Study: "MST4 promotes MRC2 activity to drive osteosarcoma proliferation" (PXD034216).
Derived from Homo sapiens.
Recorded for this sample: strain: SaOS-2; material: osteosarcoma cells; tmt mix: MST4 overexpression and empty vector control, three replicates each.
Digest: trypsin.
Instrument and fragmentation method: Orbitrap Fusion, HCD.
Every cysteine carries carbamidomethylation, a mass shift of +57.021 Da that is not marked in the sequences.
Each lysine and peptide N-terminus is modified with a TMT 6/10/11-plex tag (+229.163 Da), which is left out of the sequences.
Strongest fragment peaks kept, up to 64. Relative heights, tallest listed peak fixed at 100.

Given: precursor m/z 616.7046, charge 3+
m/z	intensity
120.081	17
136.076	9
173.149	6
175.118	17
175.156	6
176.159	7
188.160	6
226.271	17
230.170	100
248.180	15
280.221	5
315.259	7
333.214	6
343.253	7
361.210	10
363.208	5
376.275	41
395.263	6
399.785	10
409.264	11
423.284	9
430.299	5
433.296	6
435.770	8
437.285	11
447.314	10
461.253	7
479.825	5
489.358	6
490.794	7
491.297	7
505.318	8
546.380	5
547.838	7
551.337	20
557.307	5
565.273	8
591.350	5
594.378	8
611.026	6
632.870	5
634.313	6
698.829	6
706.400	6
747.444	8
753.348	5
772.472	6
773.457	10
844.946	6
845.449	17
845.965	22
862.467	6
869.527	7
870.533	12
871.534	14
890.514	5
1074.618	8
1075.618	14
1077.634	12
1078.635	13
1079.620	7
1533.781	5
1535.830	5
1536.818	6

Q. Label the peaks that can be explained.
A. y1 +K at 376.28 | y2 +E at 505.32 | y4 +EL at 747.44 | y5 +D at 862.47 | b4²⁺ at 437.29 | b6²⁺ +LD at 551.34 | y5-NH3 at 845.45 | p-NH3³⁺ at 611.03 | whole tag at 230.17

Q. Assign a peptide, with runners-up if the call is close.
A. KTGQLDELEK 99%

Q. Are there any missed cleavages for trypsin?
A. Missed sites: 1, after K1.